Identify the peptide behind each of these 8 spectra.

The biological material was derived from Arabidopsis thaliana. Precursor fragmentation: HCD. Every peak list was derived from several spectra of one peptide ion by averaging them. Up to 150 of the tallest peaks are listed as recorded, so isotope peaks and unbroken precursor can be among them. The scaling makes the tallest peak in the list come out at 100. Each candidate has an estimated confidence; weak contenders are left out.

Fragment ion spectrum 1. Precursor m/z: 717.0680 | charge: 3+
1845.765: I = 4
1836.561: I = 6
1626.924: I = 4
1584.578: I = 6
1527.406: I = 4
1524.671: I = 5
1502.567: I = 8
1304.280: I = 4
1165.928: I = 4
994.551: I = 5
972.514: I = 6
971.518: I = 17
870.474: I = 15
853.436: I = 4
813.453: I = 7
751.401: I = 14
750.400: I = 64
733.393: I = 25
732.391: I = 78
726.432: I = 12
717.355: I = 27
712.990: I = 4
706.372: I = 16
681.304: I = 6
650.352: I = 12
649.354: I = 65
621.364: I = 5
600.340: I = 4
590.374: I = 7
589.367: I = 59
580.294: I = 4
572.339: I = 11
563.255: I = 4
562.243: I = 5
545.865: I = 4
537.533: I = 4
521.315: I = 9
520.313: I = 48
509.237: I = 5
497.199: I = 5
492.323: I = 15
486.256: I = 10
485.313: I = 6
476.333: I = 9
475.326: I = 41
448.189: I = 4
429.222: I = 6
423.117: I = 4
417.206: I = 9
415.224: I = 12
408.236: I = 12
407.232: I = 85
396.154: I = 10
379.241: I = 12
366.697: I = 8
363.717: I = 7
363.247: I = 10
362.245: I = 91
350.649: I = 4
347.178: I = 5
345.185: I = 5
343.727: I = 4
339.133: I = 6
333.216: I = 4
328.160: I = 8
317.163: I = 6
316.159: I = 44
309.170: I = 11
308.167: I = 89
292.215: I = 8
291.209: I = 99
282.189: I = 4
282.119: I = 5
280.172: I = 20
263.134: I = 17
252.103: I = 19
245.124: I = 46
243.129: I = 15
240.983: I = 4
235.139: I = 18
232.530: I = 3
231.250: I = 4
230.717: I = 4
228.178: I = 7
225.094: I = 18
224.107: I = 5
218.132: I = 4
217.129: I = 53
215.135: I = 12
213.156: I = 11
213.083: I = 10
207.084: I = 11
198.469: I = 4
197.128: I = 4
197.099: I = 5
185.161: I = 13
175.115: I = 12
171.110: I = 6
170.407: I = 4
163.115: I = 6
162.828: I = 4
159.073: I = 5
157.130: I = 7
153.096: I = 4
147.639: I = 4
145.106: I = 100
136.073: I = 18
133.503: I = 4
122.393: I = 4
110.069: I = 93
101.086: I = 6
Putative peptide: [iTRAQ4plex]-YVLETPFALTGSHNLAK[iTRAQ4plex]
Confidence: very strong, 99%
Fragment annotation:
- Imm-H, 110.069
- Imm-Y, 136.073
- intact tag, 145.106
- TG internal, 159.073
- VL-CO internal, 185.161
- SH-CO internal, 197.099
- LT-H2O internal, 197.128
- SH-H2O internal, 207.084
- VL internal, 213.156
- LT internal, 215.135
- PF-CO internal, 217.129
- PF-CO internal iso1, 218.132
- HN-CO internal, 224.107
- SH internal, 225.094
- LE internal, 243.129
- PF internal, 245.124
- HN internal, 252.103
- a1, 280.172
- GSH internal, 282.119
- y1, 291.209
- y1 iso1, 292.215
- b1, 308.167
- b1 iso1, 309.170
- PFA internal, 316.159
- PFA internal iso1, 317.163
- SHN internal, 339.133
- y2, 362.245
- y2 iso1, 363.247
- y5^2, 363.717
- a2, 379.241
- GSHN internal, 396.154
- b2, 407.232
- b2 iso1, 408.236
- TPFA internal, 417.206
- y3, 475.326
- y3 iso1, 476.333
- a3, 492.323
- b3, 520.313
- b3 iso1, 521.315
- y4-NH3, 572.339
- y4, 589.367
- y4 iso1, 590.374
- a4, 621.364
- b4, 649.354
- b4 iso1, 650.352
- b5-H2O, 732.391
- b5-H2O iso1, 733.393
- b5, 750.400
- b5 iso1, 751.401
- y6, 813.453
- y7, 870.474
- y8, 971.518
- y8 iso1, 972.514

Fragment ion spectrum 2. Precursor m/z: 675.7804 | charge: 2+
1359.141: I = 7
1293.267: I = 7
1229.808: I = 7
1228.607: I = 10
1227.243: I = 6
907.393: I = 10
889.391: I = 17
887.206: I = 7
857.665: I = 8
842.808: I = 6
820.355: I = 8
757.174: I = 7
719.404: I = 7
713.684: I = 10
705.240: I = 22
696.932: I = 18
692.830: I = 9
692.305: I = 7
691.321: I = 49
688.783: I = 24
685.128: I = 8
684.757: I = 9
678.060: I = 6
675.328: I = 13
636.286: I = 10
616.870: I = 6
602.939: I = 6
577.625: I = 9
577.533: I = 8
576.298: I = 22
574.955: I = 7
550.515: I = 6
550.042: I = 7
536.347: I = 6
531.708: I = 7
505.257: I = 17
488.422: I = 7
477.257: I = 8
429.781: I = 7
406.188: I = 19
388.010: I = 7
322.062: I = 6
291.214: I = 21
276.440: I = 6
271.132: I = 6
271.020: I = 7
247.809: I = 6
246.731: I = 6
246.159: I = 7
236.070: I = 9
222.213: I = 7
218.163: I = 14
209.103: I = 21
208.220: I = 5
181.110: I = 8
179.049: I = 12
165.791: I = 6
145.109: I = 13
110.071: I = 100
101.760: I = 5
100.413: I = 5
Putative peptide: [iTRAQ4plex]-TC[Carbamidomethyl]VADESHAGC[Carbamidomethyl]
Confidence: very strong, 99%
Fragment annotation:
- Imm-H, 110.071
- intact tag, 145.109
- y1, 179.049
- HA-CO internal, 181.110
- HA internal, 209.103
- a1, 218.163
- y2, 236.070
- b1, 246.159
- b2, 406.188
- a3, 477.257
- b3, 505.257
- b4, 576.298
- b5, 691.321
- b6, 820.355
- b7-H2O, 889.391
- b7, 907.393

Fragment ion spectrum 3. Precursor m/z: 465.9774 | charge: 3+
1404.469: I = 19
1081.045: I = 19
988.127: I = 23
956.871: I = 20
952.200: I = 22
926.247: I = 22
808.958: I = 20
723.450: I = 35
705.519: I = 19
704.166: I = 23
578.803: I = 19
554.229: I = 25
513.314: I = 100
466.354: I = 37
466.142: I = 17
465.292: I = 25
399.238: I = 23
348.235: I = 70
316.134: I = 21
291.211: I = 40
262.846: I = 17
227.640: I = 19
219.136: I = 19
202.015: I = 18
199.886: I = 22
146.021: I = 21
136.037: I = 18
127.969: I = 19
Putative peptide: [iTRAQ4plex]-GTPLPLVLLGK[iTRAQ4plex]
Confidence: strong, 90%
Fragment annotation:
- y1, 291.211
- y2, 348.235
- b4, 513.314
- b6, 723.450

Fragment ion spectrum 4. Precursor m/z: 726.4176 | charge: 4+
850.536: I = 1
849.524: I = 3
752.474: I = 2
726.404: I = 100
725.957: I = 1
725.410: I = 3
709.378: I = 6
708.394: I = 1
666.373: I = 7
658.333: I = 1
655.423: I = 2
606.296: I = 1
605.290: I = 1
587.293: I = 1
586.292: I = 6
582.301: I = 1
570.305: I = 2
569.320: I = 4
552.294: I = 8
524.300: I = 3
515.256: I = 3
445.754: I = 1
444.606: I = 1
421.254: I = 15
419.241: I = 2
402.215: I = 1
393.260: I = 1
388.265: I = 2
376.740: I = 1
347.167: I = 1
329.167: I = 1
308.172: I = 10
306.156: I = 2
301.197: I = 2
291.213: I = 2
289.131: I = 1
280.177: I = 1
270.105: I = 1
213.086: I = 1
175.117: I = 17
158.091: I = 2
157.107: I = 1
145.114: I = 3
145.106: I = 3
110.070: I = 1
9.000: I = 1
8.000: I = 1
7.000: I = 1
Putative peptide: [iTRAQ4plex]-DSPAAAAAPDGATATK[iTRAQ4plex]PK[iTRAQ4plex]PPPIGPK[iTRAQ4plex]
Confidence: strong, 90%
Fragment annotation:
- intact tag, 145.106
- y1, 291.213
- b2, 347.167
- y6^2, 376.740
- y2, 388.265
- b4, 515.256
- b5, 586.292
- b5 iso1, 587.293
- y5, 655.423
- precursor^4, 726.404
- y6, 752.474
- y7, 849.524
- y7 iso1, 850.536

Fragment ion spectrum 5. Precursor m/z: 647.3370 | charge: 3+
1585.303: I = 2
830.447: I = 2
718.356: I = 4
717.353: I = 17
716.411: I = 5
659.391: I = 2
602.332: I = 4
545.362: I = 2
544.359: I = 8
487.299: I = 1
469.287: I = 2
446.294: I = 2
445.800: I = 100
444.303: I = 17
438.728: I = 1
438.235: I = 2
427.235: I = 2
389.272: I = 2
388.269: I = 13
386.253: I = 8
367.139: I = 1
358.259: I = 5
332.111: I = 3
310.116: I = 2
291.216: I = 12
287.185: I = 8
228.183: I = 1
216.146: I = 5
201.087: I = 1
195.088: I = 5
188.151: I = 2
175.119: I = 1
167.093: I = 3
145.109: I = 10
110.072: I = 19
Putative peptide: [iTRAQ4plex]-AAVTDDIAEGHGDVGPK[iTRAQ4plex]
Confidence: very strong, 99%
Fragment annotation:
- Imm-H, 110.072
- intact tag, 145.109
- GH-CO internal, 167.093
- a1, 188.151
- GH internal, 195.088
- AE internal, 201.087
- b1, 216.146
- b2, 287.185
- y1, 291.216
- HGD internal, 310.116
- TDD internal, 332.111
- a3, 358.259
- GHGD internal, 367.139
- b3, 386.253
- y2, 388.269
- y2 iso1, 389.272
- y7^2, 427.235
- b4-H2O, 469.287
- b4, 487.299
- y4, 544.359
- y4 iso1, 545.362
- b5, 602.332
- y5, 659.391
- y6, 716.411
- b6, 717.353
- b6 iso1, 718.356
- b7, 830.447

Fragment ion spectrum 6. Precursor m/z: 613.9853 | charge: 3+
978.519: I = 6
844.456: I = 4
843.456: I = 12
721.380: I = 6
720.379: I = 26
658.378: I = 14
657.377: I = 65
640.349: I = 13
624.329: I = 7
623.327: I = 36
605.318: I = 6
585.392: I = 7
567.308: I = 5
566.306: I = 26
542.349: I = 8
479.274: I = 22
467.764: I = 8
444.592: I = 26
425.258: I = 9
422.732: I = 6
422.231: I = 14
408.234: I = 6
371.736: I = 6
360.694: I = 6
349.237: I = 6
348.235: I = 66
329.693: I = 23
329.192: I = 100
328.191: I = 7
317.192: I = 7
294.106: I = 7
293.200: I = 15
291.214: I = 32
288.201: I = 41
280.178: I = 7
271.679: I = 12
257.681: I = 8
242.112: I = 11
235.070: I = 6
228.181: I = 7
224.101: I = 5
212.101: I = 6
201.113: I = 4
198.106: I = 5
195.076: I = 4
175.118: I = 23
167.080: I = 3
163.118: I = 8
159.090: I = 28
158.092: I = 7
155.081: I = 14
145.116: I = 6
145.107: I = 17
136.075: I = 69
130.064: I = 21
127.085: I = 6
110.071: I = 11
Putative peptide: [iTRAQ4plex]-RLQDWYNPGSMGK[iTRAQ4plex]
Confidence: very strong, 99%
Fragment annotation:
- PG-CO internal, 127.085
- Imm-Y, 136.075
- intact tag, 145.107
- PG internal, 155.081
- Imm-W, 159.090
- NP internal, 212.101
- PGS-H2O internal, 224.101
- PGS internal, 242.112
- b3^2, 271.679
- y1, 291.214
- b4^2, 329.192
- b4^2 iso1, 329.693
- y2, 348.235
- y2 iso1, 349.237
- y6^2, 360.694
- b5^2, 422.231
- b5^2 iso1, 422.732
- y3, 479.274
- b3, 542.349
- y4, 566.306
- y4 iso1, 567.308
- y5-H2O, 605.318
- y5, 623.327
- y5 iso1, 624.329
- b4-NH3, 640.349
- b4, 657.377
- b4 iso1, 658.378
- y6, 720.379
- y6 iso1, 721.380
- b5, 843.456
- b5 iso1, 844.456

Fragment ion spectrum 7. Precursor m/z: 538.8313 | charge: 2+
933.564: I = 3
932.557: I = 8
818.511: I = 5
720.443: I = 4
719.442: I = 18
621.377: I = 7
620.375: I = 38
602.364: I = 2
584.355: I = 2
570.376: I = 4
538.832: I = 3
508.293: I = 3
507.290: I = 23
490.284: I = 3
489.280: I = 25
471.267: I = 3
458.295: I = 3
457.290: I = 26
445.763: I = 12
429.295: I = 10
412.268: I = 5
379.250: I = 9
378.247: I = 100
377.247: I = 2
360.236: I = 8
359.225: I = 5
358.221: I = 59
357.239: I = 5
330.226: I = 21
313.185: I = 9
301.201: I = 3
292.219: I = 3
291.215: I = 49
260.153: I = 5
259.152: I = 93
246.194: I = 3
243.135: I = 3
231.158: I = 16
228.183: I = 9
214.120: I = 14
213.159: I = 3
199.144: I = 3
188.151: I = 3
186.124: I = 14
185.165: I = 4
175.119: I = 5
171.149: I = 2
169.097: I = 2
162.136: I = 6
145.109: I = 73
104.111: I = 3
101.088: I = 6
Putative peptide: [iTRAQ4plex]-NVVLESK[iTRAQ4plex]
Confidence: very strong, 99%
Fragment annotation:
- intact tag, 145.109
- VV-CO internal, 171.149
- VL-CO internal, 185.165
- VV internal, 199.144
- VL internal, 213.159
- a1, 231.158
- LE internal, 243.135
- b1, 259.152
- b1 iso1, 260.153
- y1, 291.215
- y1 iso1, 292.219
- a2, 330.226
- b2, 358.221
- b2 iso1, 359.225
- y2-H2O, 360.236
- y2, 378.247
- y2 iso1, 379.250
- a3, 429.295
- b3, 457.290
- b3 iso1, 458.295
- y3-H2O, 489.280
- y3-H2O iso1, 490.284
- y3, 507.290
- y3 iso1, 508.293
- precursor^2, 538.832
- b4, 570.376
- y4-H2O, 602.364
- y4, 620.375
- y4 iso1, 621.377
- y5, 719.442
- y5 iso1, 720.443
- y6, 818.511

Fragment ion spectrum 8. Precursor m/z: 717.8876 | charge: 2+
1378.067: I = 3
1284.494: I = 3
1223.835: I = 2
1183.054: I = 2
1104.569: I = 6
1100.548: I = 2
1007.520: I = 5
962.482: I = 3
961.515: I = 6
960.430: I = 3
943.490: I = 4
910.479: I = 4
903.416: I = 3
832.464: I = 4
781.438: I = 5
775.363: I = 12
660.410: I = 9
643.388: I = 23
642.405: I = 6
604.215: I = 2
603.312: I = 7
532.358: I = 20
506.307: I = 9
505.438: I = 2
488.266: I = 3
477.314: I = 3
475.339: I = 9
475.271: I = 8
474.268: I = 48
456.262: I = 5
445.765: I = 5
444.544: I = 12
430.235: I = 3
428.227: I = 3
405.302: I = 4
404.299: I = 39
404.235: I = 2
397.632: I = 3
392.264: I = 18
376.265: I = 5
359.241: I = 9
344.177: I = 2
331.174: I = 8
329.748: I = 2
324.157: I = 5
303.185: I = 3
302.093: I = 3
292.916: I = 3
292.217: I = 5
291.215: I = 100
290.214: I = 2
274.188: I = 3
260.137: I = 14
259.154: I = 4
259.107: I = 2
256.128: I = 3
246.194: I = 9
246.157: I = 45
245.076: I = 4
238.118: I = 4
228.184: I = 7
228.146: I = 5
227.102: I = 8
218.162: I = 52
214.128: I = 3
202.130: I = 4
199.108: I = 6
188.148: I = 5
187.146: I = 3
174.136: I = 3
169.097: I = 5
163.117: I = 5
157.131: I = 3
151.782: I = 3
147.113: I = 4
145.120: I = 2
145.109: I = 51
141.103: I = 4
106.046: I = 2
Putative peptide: [iTRAQ4plex]-TLDEGDQGALK[iTRAQ4plex]
Confidence: very strong, 99%
Fragment annotation:
- intact tag, 145.109
- a1, 218.162
- DE internal, 245.076
- b1, 246.157
- y1-NH3, 274.188
- y1, 291.215
- y1 iso1, 292.217
- DEG internal, 302.093
- b2, 359.241
- y2, 404.299
- y2 iso1, 405.302
- b3-H2O, 456.262
- b3, 474.268
- b3 iso1, 475.271
- y3, 475.339
- y4, 532.358
- b4, 603.312
- y5-NH3, 643.388
- y5, 660.410
- b6, 775.363
- y7, 832.464
- b7, 903.416
- y8-H2O, 943.490
- b8, 960.430
- y8, 961.515